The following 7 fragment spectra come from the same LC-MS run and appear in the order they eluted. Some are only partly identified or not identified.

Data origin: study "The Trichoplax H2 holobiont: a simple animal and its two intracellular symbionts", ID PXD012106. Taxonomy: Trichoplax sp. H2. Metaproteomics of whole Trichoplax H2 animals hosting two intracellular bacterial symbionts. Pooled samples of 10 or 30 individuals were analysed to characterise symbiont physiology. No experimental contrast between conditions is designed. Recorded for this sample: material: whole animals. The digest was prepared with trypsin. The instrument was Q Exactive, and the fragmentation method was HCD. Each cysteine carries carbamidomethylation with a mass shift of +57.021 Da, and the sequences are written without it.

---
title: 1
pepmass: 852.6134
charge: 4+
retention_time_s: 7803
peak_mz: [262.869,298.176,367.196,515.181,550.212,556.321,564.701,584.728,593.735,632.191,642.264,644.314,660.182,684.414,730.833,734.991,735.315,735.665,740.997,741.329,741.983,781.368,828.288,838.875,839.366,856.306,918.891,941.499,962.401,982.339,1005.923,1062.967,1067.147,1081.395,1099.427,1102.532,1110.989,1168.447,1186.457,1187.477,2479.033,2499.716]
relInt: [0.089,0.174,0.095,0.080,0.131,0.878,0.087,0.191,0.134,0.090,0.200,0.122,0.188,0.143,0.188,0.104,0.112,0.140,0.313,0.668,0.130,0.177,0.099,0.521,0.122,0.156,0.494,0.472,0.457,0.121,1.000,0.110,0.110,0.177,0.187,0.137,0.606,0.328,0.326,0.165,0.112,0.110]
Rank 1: SCDCHPVGSVSPLSSCDTSSGQCPCKPGIGGR at M+1
Reliability: highly likely
PTMs: only the fixed ones
Source protein: Uncharacterized protein (TRIADDRAFT_27868, B3S235)
Residues whose order the peaks leave open: S1-H5, P6-V7, G8-V10, S19-C23, P24-C25, P27-R32
Peak assignments: 1005.92 y19^2; 556.32 y6; 741.33 y21^3+i; 1110.99 y21^2; 838.88 y16^2; 918.89 y17^2; 941.50 y9; 962.40 y18^2; 1168.45 b11-H2O; 1186.46 b11; 741.00 y21^3; 642.26 b12^2; 584.73 b11-H2O^2; 730.83 y14^2; 660.18 b5; 1099.43 b10; 781.37 y15^2; 298.18 internal SPL; 856.31 b7; 684.41 y7; 593.74 b11^2; 550.21 b10^2; 982.34 b9-H2O; 632.19 a5

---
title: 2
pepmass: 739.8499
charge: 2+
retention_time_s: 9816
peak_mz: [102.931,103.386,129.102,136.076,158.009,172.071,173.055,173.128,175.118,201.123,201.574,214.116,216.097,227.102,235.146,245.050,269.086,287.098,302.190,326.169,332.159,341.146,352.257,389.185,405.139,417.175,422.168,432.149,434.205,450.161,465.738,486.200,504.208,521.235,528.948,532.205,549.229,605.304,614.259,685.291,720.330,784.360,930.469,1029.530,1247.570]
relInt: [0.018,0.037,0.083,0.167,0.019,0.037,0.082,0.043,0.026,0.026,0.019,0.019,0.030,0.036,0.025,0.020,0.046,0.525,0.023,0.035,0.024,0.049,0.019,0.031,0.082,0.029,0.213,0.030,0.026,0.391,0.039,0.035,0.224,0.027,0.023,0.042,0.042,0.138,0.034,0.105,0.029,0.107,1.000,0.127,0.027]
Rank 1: N[Deamidated]GNYVPLDCQAVK
Reliability: more likely than not
Other possibilities: NGN[Deamidated]YVPLDCQAVK (less likely)
The doubt is over which residue is modified.
Source protein: Sodium/potassium-transporting ATPase subunit beta (TRIADDRAFT_60772, B3S8X0)
Peak assignments for the leading candidate: 930.47 y8; 287.10 b3; 450.16 b4; 422.17 a4; 136.08 Y immonium; 605.30 y5; 1029.53 y9; 685.29 internal PLDCQA; 129.10 y1-H2O; 173.06 b2; 269.09 b3-H2O; 532.21 b5-NH3; 549.23 b5; 465.74 y8^2; 172.07 internal GN; 486.20 internal PLDC; 326.17 internal PLD; 614.26 internal PLDCQ; 432.15 b4-H2O; 720.33 y6; 521.24 a5; 434.21 internal GNYV

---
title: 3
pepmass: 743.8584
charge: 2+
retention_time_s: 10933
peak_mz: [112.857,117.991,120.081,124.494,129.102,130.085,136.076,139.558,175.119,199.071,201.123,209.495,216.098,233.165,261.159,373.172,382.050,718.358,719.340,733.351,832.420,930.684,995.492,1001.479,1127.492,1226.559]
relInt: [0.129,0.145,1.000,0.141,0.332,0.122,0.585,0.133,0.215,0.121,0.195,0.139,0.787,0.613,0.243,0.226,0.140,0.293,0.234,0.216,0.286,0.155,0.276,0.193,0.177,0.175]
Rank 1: SQFQYVNPAFER at M+1
Reliability: highly likely
PTMs: none
Source protein: 3',5'-cyclic-AMP phosphodiesterase (TRIADDRAFT_54830, B3RT43)
Residues whose order the peaks leave open: S1-Q2, F3-Q4, N7-E11
Peak assignments: 120.08 F immonium; 216.10 b2; 136.08 Y immonium; 832.42 y7; 995.49 y8; 733.35 y6; 175.12 y1; 199.07 b2-NH3

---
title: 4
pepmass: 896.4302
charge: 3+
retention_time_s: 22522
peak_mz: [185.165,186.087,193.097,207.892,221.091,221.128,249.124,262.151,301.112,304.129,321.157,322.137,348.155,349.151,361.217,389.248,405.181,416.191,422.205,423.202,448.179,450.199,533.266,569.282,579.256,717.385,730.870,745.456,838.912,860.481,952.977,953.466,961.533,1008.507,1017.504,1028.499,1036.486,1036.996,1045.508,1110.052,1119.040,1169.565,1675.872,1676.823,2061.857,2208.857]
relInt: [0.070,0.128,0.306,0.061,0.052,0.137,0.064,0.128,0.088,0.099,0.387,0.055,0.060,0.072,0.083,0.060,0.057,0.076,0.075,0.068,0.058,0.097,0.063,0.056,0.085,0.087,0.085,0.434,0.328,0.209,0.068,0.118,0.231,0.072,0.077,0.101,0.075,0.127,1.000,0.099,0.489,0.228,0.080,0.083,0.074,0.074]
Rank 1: GAGYTFGQDISETFNHTN[Deamidated]GLTLVSR at M+1
Reliability: highly likely
PTMs: deamidation on N18
Source protein: Serine/threonine-protein phosphatase (TRIADDRAFT_63380, B3S653)
Residues whose order the peaks leave open: G1-G3, G7-Q8, D9-I10, S11-E12, T13-H16, G19-L22, S24-R25
Peak assignments: 1045.51 y19^2; 1119.04 y20^2; 745.46 y7; 321.16 a4; 838.91 y15^2; 193.10 internal GY-CO; 961.53 y9; 1169.57 y21^2; 860.48 y8; 221.13 internal TF-CO; 186.09 b3; 262.15 y2; 1037.00 y19-NH3^2; 304.13 internal GYT-H2O; 1110.05 y20-H2O^2; 450.20 b5; 301.11 internal GQD; 730.87 y13^2; 579.26 b6-H2O; 1676.82 y15; 361.22 y3; 422.21 a5; 349.15 b4; 952.98 y17^2; 249.12 internal TF; 448.18 internal FGQD; 322.14 internal GYT; 221.09 internal GY

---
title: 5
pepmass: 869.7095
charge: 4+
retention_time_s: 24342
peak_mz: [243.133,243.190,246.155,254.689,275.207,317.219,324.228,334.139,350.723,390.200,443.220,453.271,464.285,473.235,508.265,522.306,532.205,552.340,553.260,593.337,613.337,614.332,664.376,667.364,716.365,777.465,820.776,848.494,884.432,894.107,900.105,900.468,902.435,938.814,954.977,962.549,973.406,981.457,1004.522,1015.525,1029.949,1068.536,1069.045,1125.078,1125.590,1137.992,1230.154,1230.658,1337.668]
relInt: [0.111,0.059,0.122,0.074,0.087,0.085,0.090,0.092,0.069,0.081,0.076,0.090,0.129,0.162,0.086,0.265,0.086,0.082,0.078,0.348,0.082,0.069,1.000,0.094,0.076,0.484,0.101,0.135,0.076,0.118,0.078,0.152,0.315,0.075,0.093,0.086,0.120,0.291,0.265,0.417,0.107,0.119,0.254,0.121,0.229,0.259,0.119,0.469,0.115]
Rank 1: ADGKTPFGQLPILEVDDKVLCQSNAIAAYLAR at M+2
Reliability: highly likely
PTMs: only the fixed ones
Source protein: Uncharacterized protein (TRIADDRAFT_37628, B3RW70)
Residues whose order the peaks leave open: A1-T5, P6-Q9, P11-I12, E14-L20, C21-S23, Y29-L30, A31-R32
Peak assignments: 664.38 y6; 777.47 y7; 1230.66 y22^2+i; 1015.53 b10; 593.34 y5; 902.44 b9; 522.31 y4; 1069.05 y19^2+i; 473.24 b5; 848.49 y8; 246.16 y2; 1125.08 y20^2; 1068.54 y19^2; 1230.15 y22^2; 1337.67 y12; 243.13 internal LE; 667.36 internal PILEVD; 453.27 internal PILE; 324.23 internal LPI; 508.27 b10^2; 962.55 y9; 552.34 internal PILEV; 613.34 b12^2; 553.26 b6-NH3; 884.43 b9-H2O

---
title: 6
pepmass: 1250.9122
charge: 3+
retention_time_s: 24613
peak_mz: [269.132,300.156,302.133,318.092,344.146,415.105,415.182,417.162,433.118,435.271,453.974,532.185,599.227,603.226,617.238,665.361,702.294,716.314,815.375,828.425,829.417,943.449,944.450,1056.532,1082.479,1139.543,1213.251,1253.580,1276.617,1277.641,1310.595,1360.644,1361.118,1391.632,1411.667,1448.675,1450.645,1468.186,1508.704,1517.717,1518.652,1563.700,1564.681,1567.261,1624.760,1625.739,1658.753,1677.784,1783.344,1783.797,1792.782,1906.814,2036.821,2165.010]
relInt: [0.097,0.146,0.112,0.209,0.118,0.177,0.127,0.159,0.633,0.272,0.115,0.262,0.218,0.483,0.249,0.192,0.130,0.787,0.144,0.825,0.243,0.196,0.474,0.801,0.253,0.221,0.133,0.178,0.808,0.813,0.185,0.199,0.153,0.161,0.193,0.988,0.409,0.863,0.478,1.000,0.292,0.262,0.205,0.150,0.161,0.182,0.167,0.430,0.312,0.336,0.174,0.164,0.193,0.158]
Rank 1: AIDDSDVVN[Deamidated]TVDEVLKEDDLDGDGYLDYTEFLR at M+1
Reliability: more likely than not
Other possibilities: AIDDSDVVNTVDEVLKEDDLDGDGYLDYTEFLR at M+2 (less likely)
The extra dalton could be deamidation or an isotope peak.
Source protein: EF-hand domain-containing protein (TRIADDRAFT_59230, B3S581)
Peak assignments for the leading candidate: 1517.72 y26^2; 1448.68 y12; 1468.19 y25^2; 828.43 y6; 1276.62 y10; 1056.53 y8; 716.31 b7; 433.12 internal DDSD; 1508.70 y26-H2O^2; 944.45 y7+i; 435.27 y3; 1563.70 y13; 1082.48 y18^2; 617.24 b6; 599.23 b6-H2O; 318.09 internal DDS; 943.45 y7; 665.36 y5; 1310.60 y22^2; 1658.75 y14-H2O; 1906.81 y16; 1624.76 y28^2; 1391.63 y11; 417.16 internal DSDV; 1567.26 y27^2; 300.16 b3; 815.38 b8; 415.18 b4; 344.15 internal IDD; 302.13 internal SDV

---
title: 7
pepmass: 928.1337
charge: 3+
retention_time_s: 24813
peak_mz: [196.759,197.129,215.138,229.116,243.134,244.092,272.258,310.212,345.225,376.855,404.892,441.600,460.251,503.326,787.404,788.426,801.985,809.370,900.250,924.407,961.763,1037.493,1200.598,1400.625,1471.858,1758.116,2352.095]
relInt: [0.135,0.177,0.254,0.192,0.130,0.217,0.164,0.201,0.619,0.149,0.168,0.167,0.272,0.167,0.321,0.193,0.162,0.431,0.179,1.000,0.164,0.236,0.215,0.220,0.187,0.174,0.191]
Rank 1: ITILENLGATLDQFDTIDFSDN[Deamidated]GIR
Reliability: highly likely
PTMs: deamidation on N22
Source protein: U2A'/phosphoprotein 32 family A C-terminal domain-containing protein (TRIADDRAFT_28604, B3S3U5)
Residues whose order the peaks leave open: I1-T2, I3-Q13, F14-T16, F19-D21, G23-R25
Peak assignments: 924.41 y8; 345.23 y3; 809.37 y7; 460.25 y4; 215.14 b2; 1037.49 y9; 1400.63 y12; 244.09 internal EN; 310.21 b3-H2O; 197.13 b2-H2O; 243.13 internal LE